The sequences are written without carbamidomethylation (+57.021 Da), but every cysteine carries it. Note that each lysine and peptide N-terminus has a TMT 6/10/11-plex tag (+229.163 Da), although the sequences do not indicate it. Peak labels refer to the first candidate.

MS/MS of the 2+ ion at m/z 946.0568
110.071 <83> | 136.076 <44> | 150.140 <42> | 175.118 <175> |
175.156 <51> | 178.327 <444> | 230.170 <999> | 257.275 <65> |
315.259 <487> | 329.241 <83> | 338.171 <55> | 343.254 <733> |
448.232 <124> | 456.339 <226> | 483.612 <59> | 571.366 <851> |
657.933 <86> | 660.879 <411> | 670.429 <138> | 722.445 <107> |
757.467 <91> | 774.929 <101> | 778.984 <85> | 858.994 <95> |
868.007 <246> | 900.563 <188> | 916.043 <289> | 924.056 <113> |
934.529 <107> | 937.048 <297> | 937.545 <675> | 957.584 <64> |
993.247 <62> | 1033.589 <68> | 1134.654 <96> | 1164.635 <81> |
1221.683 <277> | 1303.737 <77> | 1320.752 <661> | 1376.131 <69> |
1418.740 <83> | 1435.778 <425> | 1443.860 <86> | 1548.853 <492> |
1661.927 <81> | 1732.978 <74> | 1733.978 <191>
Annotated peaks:
175.118  y_1
448.232  y_3
934.529  y_5
1033.589  y_6
1134.654  y_7
1221.683  y_8
1320.752  y_9
660.879  y_9²⁺
1435.778  y_10
1548.853  y_11
774.929  y_11²⁺
343.254  b_1
456.339  b_2
571.366  b_3
670.429  b_4
757.467  b_5
957.584  b_7
657.933  b_8²⁺
1443.860  b_9
722.445  b_9²⁺
778.984  b_10²⁺
858.994  b_11²⁺
1303.737  y_9-NH3
1418.740  y_10-NH3
315.259  a_1
937.048  parent-H2O²⁺
937.545  parent-NH3²⁺
230.170  intact tag
Sequence: IIDVSTVKELCR, 0.99
PTMs: only the fixed ones
Calculated monoisotopic mass: 1890.1014 Da
Mass error: -1.3 ppm
Matched intensity: 78%
Bonds covered: 11 of 11
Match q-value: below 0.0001
Precursor neutral mass: 1890.099 Da
Residues the ladder does not order: none

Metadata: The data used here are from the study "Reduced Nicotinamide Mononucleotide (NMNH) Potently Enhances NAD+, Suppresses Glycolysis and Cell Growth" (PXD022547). The sample was prepared from Homo sapiens. Sample conditions: material: cultured cells. enzyme=trypsin. Fragment spectra were generated by HCD and measured on Orbitrap Fusion Lumos.